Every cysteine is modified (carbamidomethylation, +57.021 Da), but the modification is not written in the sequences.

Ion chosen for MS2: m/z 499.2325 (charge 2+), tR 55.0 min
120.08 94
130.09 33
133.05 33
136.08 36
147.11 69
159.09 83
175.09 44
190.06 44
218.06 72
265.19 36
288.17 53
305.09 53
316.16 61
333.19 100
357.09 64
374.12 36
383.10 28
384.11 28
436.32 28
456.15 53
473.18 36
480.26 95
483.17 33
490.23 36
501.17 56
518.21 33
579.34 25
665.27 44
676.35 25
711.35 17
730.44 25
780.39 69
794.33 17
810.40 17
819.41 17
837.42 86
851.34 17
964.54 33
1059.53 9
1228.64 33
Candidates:
1. CGSNVFWK, 99%
Modified residues: only the fixed ones
Calculated mass: 996.4487 Da
Intensity explained: 54%
Backbone bonds with an ion: 6 of 7
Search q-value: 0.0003
Precursor neutral mass: 996.450 Da
Residues the ladder does not order: N4-V5
Labelled peaks: 333.19 [y2]; 480.26 [y3]; 837.42 [y7]; 159.09 [W immonium]; 218.06 [b2]; 147.11 [y1]; 780.39 [y6]; 316.16 [y2-NH3]; 501.17 [b5-NH3]; 305.09 [b3]; 190.06 [a2]; 665.27 [b6]; 490.23 [precursor-H2O++]; 518.21 [b5]; 676.35 [y5-NH3]; 819.41 [y7-H2O]; 851.34 [b7]

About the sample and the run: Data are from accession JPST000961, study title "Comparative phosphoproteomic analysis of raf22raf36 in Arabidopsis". Organism(s): Arabidopsis thaliana. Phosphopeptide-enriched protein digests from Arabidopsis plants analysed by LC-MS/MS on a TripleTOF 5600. Digestion: trypsin. Tandem mass spectra were obtained on TripleTOF 5600.